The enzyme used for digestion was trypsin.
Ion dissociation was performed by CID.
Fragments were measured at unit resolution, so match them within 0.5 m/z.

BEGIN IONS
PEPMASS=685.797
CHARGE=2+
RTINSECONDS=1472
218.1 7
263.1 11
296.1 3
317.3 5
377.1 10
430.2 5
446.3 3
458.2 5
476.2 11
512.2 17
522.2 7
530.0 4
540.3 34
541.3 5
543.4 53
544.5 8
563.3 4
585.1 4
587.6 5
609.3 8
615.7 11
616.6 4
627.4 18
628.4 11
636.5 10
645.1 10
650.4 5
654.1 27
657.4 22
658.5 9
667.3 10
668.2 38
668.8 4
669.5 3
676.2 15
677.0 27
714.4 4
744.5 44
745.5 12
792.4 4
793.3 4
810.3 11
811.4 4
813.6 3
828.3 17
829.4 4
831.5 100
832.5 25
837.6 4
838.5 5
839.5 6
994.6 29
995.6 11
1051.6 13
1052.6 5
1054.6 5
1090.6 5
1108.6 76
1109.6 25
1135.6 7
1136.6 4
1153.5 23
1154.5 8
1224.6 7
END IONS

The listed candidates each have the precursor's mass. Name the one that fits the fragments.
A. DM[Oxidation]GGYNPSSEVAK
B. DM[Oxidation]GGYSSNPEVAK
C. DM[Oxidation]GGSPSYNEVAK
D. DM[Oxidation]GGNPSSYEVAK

B (DM[Oxidation]GGYSSNPEVAK). Series b and y, matched ions: 16 for A, 20 for B, 14 for C and 13 for D.

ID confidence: very strong
Peak assignments: y2+ 218.1, b2+ 263.1, y3+ 317.3, b4+ 377.1, y4+ 446.3, a5+ 512.2, b5-H2O+ 522.2, b5+ 540.3, b5+ M+1 541.3, y5+ 543.4, y5+ M+1 544.5, b6-H2O+ 609.3, b6+ 627.4, y6+ 657.4, y6+ M+1 658.5, precursor-H2O++ 677.0, b7+ 714.4, y7+ 744.5, y7+ M+1 745.5, b8-H2O+ 810.3, y8-H2O+ 813.6, b8+ 828.3, b8+ M+1 829.4, y8+ 831.5, y8+ M+1 832.5, y9+ 994.6, y9+ M+1 995.6, y10+ 1051.6, y10+ M+1 1052.6, y11-H2O+ 1090.6, y11+ 1108.6, y11+ M+1 1109.6, b11-H2O+ 1135.6, b11+ 1153.5, b11+ M+1 1154.5, b12+ 1224.6